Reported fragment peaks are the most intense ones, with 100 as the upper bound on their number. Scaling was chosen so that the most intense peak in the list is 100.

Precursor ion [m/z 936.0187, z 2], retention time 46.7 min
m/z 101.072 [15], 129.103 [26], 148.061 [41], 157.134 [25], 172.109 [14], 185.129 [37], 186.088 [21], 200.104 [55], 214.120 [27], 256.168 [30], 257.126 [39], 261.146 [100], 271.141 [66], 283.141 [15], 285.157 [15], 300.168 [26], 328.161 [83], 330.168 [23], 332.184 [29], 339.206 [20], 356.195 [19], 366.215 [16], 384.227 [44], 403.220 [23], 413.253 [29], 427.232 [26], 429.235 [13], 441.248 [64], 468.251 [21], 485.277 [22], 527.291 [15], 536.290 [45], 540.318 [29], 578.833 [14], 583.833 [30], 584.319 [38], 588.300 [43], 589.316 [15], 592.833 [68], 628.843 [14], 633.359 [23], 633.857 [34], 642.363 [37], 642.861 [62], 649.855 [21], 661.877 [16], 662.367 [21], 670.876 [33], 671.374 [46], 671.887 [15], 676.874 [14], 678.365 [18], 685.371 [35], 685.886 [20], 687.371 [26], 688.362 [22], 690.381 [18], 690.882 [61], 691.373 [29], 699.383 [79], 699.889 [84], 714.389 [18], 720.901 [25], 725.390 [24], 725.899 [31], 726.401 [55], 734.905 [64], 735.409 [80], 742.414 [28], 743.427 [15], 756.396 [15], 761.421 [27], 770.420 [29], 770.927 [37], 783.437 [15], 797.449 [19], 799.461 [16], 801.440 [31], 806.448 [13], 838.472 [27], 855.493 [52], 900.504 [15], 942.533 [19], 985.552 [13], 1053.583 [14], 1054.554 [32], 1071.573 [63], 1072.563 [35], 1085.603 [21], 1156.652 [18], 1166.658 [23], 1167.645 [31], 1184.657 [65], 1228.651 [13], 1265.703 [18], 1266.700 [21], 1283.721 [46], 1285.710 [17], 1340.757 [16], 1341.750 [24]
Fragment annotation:
148.061: y1
261.146: y2
332.184: y3
403.220: y4
588.300: y7
687.371: y8
200.104: b2
271.141: b3
384.227: b4
485.277: b5
742.414: b7
855.493: b8
942.533: b9
1071.573: b10
536.290: b10++
1184.657: b11
592.833: b11++
1283.721: b12
642.363: b12++
1340.757: b13
670.876: b13++
699.383: b14++
734.905: b15++
770.420: b16++
685.371: y14-NH3++
735.409: y15-H2O++
366.215: b4-H2O
468.251: b5-NH3
725.390: b7-NH3
838.472: b8-NH3
1054.554: b10-NH3
527.291: b10-H2O++
1166.658: b11-H2O
1167.645: b11-NH3
583.833: b11-H2O++
584.319: b11-NH3++
1265.703: b12-H2O
1266.700: b12-NH3
633.359: b12-H2O++
633.857: b12-NH3++
661.877: b13-H2O++
662.367: b13-NH3++
690.381: b14-H2O++
690.882: b14-NH3++
725.899: b15-H2O++
726.401: b15-NH3++
761.421: b16-H2O++
101.072: a1
172.109: a2
157.134: internal AI-CO
185.129: internal AI
186.088: internal GGA
214.120: internal VGG
256.168: internal AAI
257.126: internal GGAA
285.157: internal VGGA
330.168: internal EIS
429.235: internal SEIV
671.374: b13++ isotope
699.889: b14++ isotope
770.927: b16++ isotope
1341.750: b13 isotope
Sequences that fit: {"QAAITKEISEIVGGAAALE": "99%"}
PTMs: none
Elemental formula: C81H139N21O29
Intensity explained: 71%
Backbone bonds with an ion: 16 of 18
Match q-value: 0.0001

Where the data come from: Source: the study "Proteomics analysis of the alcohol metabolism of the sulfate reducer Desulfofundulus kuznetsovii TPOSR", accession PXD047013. Derived from Desulfofundulus sp. TPOSR. Digested with trypsin. Instrument: Orbitrap Exploris 480, HCD.